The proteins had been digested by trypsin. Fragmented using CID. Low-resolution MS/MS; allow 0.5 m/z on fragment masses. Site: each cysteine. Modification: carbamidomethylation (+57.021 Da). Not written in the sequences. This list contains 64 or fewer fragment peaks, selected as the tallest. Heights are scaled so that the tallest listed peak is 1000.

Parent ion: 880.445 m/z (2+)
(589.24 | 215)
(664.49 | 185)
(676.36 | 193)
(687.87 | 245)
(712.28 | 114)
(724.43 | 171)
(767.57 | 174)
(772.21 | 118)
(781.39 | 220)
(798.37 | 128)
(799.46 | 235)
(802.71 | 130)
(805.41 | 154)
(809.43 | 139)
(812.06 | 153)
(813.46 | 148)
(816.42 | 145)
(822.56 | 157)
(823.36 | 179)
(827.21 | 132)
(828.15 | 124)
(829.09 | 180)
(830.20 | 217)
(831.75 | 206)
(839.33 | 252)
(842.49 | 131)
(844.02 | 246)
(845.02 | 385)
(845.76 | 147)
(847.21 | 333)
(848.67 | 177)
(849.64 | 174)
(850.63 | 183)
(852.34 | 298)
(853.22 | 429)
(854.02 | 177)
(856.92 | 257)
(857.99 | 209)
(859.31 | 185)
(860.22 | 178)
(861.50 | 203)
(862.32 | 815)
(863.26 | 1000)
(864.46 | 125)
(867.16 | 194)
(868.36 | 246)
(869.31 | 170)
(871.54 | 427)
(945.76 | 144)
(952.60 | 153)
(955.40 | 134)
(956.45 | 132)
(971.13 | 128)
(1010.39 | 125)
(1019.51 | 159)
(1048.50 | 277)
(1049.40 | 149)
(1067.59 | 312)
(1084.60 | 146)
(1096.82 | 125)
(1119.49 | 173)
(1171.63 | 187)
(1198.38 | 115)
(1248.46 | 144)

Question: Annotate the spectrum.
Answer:
* 589.24 = y5+
* 676.36 = y6+
* 805.41 = y7+
* 845.02 = y15++
* 862.32 = y8+
* 871.54 = precursor-H2O++
* 1048.50 = y9+
* 1049.40 = y9+ isotope
* 1084.60 = b10+
* 1119.49 = y10+
* 1171.63 = b11+

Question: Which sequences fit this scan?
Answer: ALTLIEAWGESGDELR, 0.99

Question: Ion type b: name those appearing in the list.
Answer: b10 and b11.

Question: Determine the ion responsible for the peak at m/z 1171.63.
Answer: mz=1171.63; ion=b11+; description=the first 11 residues (ALTLIEAWGES), charge 1+

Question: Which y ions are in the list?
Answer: y5, y6, y7, y8, y9, y10 and y15.

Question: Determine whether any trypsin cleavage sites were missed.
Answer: The peptide contains none.